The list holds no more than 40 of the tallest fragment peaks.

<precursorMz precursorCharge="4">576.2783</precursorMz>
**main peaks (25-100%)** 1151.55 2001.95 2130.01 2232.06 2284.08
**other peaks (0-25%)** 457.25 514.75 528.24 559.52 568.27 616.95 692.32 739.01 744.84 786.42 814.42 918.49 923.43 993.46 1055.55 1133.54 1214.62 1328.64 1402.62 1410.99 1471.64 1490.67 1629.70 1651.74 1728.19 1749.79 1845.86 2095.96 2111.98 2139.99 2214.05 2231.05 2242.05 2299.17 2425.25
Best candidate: ATQRPPYC[Carbamidomethyl]DGTHK[Lactyl]SEQVQK (prob. 0.80)
Measured neutral mass: 2301.084 Da
Explained peaks:
mz,ion
2130.01,y17
1151.55,precursor++
2232.06,y18 isotope
2001.95,y16
2231.05,y18
2111.98,y17-H2O
744.84,y12++
1845.86,y15
1328.64,y11
1651.74,y13
1055.55,y8
918.49,y7
457.25,b4
923.43,y15++
1471.64,y12-NH3
814.42,b7

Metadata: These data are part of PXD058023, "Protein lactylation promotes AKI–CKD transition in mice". The material is from Mus musculus. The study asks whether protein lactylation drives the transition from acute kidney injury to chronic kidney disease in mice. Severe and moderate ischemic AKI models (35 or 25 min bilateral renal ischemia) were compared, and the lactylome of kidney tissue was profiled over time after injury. Recorded for this sample: material: kidney. Protease used: trypsin. Measurements were performed with timsTOF Pro as the instrument. Fragment m/z values are singly charged equivalents where a charge could be assigned, and as recorded otherwise.